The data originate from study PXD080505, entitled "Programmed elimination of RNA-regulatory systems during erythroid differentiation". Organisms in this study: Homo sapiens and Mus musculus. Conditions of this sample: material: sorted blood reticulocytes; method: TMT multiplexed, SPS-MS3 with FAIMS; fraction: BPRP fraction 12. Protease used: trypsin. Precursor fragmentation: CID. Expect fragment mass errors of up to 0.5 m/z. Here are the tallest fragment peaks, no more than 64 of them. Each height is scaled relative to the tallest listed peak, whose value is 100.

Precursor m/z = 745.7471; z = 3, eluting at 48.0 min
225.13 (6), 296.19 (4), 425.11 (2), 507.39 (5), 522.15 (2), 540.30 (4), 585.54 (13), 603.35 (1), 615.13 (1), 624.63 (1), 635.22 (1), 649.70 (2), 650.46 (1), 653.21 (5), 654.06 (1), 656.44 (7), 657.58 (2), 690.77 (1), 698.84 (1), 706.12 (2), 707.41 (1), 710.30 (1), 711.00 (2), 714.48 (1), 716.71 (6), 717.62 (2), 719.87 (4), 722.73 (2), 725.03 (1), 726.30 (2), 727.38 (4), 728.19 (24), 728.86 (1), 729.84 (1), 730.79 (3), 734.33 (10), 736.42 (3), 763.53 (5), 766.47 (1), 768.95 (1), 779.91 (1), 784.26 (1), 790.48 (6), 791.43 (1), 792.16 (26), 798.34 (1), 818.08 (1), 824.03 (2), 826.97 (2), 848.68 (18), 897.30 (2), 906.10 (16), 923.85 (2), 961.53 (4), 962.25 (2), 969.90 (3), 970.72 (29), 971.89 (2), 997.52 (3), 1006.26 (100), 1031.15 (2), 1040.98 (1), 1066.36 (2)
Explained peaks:
ion	m/z
b2	225.13
b3	296.19
b4	425.11
y7^2+	507.39
b5-H2O	522.15
b5	540.30
y9^2+	585.54
b6	653.21
b6 isotope	654.06
y6	656.44
y6 isotope	657.58
y12^2+	763.53
b13^2+	790.48
y13^2+	792.16
y14^2+	848.68
y15^2+	906.10
y16-H2O^2+	961.53
y16^2+	970.72
y17^2+	1006.26
b18^2+	1031.15
Proposed peptide: SHAEDLGNLEGVK[+229.1629]PAVLTR (confident)
Modified residues: a TMT 6/10/11-plex tag on K13; Chemical formula: C94[13C]4H164N27[15N]O31; Mass error: -1.2 ppm; Explained intensity: 70%; Protein match: Band 3 anion transport protein (Slc4a1, P04919); Residues the ladder does not order: S1-H2, N8-E10, G11-V12, P14-T18